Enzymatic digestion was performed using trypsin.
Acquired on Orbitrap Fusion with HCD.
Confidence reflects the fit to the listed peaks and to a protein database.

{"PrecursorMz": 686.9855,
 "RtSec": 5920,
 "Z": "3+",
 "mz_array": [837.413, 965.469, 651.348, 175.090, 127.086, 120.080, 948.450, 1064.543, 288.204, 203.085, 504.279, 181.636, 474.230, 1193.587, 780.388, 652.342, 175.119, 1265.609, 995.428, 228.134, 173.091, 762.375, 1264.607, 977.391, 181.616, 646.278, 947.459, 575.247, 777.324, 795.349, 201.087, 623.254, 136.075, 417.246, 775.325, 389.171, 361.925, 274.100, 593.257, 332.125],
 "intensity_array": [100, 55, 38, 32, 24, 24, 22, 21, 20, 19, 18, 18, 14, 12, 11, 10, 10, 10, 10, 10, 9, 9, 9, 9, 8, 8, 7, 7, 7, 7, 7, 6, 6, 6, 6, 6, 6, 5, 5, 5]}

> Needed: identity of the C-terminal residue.
Arginine (R)

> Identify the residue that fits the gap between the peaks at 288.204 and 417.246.
Gap of 129.042 observed, consistent with residue mass 129.043 for glutamate (E).

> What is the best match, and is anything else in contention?
AMASDFATAEVQGEFSELR, probability 99%

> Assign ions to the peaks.
imm F (120.08), int. AT (173.09), a2 (175.09), y1 (175.12), int. AE (201.09), b2 (203.09), int. VQ (228.13), y2 (288.20), y3 (417.25), y8-H2O++ (474.23), y4 (504.28), b6 (623.25), y5 (651.35), y6-H2O (762.38), b8-H2O (777.32), y6 (780.39), b8 (795.35), y7 (837.41), y8-H2O (947.46), y8-NH3 (948.45), y8 (965.47), b10-H2O (977.39), b10 (995.43), y9 (1064.54), y10 (1193.59), y11 (1264.61), y11 iso1 (1265.61)

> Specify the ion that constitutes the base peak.
The ion y7 accounts for m/z 837.413: the last 7 residues (GEFSELR), charge 1+.